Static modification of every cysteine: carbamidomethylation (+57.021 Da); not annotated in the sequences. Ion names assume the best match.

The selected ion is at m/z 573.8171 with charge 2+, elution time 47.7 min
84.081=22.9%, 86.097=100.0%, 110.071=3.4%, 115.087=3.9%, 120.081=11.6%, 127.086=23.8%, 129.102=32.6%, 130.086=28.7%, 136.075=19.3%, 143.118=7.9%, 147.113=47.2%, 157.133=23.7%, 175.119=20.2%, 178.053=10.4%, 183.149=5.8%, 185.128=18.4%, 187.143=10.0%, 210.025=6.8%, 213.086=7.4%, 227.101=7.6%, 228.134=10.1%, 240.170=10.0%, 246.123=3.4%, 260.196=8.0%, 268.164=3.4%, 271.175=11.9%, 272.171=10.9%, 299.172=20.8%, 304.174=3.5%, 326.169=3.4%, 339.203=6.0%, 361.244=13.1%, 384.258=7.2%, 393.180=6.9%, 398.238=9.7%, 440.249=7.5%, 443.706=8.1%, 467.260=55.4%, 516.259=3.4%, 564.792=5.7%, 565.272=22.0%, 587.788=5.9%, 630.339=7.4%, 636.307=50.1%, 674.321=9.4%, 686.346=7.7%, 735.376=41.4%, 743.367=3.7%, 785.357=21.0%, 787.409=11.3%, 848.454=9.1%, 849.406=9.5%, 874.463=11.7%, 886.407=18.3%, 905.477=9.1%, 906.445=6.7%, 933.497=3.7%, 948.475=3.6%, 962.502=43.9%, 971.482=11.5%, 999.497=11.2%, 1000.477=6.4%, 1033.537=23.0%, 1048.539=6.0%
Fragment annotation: 86.10 immonium L/I; 120.08 immonium F; 157.13 a2; 175.12 y1; 185.13 b2; 228.13 int(GGL); 271.18 a4; 299.17 b4; 565.27 y5; 636.31 y6; 735.38 y7; 848.45 y8; 905.48 y9; 962.50 y10; 1033.54 y11
Possible sequences:
- IAGGLVAGGFER (very strong)
Molecular formula: C51H83N15O15 | Theoretical neutral mass: 1145.6193 Da | Explained intensity: 43% | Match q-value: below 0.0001 | Species: Amycolatopsis mediterranei | Precursor neutral mass: 1145.620 Da

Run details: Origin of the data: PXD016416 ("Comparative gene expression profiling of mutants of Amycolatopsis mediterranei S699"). Source species: Amycolatopsis mediterranei S699. Conditions of this sample: material: cells. Proteolytic enzyme: trypsin. Tandem mass spectra were obtained on Q Exactive.